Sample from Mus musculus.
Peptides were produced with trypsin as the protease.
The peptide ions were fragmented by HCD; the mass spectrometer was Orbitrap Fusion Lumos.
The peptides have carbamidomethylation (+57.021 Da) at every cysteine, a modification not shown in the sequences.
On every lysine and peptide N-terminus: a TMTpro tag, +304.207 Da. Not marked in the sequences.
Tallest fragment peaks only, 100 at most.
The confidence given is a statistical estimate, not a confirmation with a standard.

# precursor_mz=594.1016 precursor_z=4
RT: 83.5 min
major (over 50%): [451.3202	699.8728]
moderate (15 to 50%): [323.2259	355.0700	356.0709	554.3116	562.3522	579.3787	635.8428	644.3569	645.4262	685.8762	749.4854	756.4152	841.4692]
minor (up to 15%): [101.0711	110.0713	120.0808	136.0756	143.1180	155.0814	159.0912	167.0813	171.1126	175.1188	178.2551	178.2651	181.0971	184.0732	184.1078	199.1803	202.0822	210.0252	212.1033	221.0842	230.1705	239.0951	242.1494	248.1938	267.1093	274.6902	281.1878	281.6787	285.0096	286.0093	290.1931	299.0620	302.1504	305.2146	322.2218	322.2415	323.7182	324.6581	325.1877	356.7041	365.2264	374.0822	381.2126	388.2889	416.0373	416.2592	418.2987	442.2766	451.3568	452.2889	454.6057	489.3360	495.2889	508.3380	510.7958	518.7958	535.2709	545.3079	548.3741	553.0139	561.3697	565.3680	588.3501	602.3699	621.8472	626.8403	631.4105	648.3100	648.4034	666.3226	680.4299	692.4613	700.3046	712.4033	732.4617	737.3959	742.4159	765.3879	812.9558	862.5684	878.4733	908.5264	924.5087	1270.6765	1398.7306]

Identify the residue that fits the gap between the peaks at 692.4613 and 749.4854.
It works out to 57.0241, which fits glycine (G) (residue mass 57.0215).

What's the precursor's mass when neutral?
2372.377 Da, where the mass equals 4 times (m/z − 1.00728).

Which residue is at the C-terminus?
Lysine (K).

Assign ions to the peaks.
451.32: y1 | 579.38: y2 | 290.19: y2^2 | 692.46: y3 | 749.49: y4 | 862.57: y5 | 510.80: b6^2 | 554.31: b7^2 | 1270.68: b8 | 635.84: b8^2 | 1398.73: b9 | 699.87: b9^2 | 756.42: b10^2 | 812.96: b11^2 | 841.47: b12^2 | 561.37: y2-H2O | 562.35: y2-NH3 | 281.68: y2-NH3^2 | 732.46: y4-NH3 | 545.31: b7-H2O^2 | 626.84: b8-H2O^2 | 143.12: LG-CO internal | 171.11: LG internal | 242.15: QL internal | 101.07: Q immonium | 136.08: Y immonium | 305.21: whole tag

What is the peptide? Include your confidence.
1) MRVESLSYQLLGLQK, probability 99%

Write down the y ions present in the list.
y1, y2, y3, y4 and y5.